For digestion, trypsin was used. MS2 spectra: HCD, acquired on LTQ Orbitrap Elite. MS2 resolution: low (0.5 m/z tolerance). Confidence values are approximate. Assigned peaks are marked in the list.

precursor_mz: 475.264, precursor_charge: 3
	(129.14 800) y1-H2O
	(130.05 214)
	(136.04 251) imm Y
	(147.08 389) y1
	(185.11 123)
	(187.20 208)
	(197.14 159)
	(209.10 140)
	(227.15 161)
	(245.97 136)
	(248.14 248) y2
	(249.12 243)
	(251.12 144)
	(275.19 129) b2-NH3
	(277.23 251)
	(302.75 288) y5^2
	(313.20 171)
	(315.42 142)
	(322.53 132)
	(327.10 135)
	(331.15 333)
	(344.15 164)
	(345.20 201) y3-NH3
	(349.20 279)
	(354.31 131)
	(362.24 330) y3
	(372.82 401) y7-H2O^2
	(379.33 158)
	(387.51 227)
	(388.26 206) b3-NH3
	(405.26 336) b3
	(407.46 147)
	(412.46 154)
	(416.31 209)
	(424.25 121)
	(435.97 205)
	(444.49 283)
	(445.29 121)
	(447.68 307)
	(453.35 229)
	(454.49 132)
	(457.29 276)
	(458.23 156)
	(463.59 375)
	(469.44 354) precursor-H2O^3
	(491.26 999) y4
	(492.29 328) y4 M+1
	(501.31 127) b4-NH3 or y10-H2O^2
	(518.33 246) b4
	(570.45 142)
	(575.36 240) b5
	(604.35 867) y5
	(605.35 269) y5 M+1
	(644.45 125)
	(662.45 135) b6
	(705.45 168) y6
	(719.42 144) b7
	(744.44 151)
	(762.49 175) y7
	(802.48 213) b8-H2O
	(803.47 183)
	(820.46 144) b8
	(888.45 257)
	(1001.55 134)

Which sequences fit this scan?
KYLLGSGTIENTK (confidence 99%)